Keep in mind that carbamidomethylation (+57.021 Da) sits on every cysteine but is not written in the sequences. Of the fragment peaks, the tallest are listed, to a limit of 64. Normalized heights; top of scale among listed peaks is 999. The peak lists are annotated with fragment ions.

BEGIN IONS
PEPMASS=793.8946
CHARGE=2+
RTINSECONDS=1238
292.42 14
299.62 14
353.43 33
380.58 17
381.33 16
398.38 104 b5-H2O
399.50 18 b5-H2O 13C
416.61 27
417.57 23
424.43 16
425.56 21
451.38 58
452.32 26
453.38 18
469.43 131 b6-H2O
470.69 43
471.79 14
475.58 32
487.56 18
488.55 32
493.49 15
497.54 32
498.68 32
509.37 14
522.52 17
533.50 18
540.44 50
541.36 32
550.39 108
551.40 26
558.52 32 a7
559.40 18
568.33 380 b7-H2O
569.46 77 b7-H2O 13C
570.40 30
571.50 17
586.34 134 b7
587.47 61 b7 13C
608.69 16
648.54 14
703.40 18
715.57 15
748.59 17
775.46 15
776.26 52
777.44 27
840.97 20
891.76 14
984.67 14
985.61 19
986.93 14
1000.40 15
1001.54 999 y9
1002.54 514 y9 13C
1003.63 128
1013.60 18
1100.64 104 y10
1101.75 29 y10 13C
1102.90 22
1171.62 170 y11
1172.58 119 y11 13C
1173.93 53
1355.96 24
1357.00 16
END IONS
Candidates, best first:
  SGATVAVPNDTVNEGR: strong
Mods: none
Chemical formula: C64H107N21O26
Calculated mass: 1585.7696 Da
Mass error: +3.2 ppm
Bonds covered: 3 of 15
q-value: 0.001
Stretches of unproven order: S1-V5, P8-R16

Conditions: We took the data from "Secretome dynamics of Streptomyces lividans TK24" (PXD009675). Organism(s): Streptomyces lividans TK24. Experimental condition: strain: TK24; material: culture supernatant (secretome); medium: minimal medium; time: late-log exponential phase; method: in-solution digestion. The protease used was trypsin. Fragmentation was carried out by CID. Low-resolution MS/MS; allow 0.5 m/z on fragment masses.